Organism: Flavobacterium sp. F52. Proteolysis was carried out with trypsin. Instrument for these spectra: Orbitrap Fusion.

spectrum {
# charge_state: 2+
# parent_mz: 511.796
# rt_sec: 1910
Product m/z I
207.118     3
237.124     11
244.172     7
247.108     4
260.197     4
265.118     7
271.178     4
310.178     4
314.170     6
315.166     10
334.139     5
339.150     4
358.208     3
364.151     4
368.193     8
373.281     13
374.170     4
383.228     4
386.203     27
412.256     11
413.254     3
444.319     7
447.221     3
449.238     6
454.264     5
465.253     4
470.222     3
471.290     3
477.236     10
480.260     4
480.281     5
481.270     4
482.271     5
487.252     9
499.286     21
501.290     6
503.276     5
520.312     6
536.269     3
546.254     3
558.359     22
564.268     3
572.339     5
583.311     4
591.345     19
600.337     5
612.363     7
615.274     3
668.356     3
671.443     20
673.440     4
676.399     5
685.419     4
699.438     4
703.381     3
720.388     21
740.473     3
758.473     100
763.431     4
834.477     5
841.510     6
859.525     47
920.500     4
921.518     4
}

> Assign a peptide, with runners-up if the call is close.
YTSLNAILK - 99%

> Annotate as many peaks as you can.
a2 (237.124); b2-H2O (247.108); y2 (260.197); b2 (265.118); internal SLN (315.166); b3-H2O (334.139); y3 (373.281); internal SLNA (386.203); internal LNAI (412.256); y4 (444.319); b4-H2O (447.221); y5 (558.359); y6 (671.443); y7-H2O (740.473); y7 (758.473); y8-H2O (841.510); y8 (859.525)

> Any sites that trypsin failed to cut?
No missed cleavages.

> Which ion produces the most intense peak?
The peak at m/z 758.473 is the ion y7, which here means the last 7 residues (SLNAILK), charge 1+.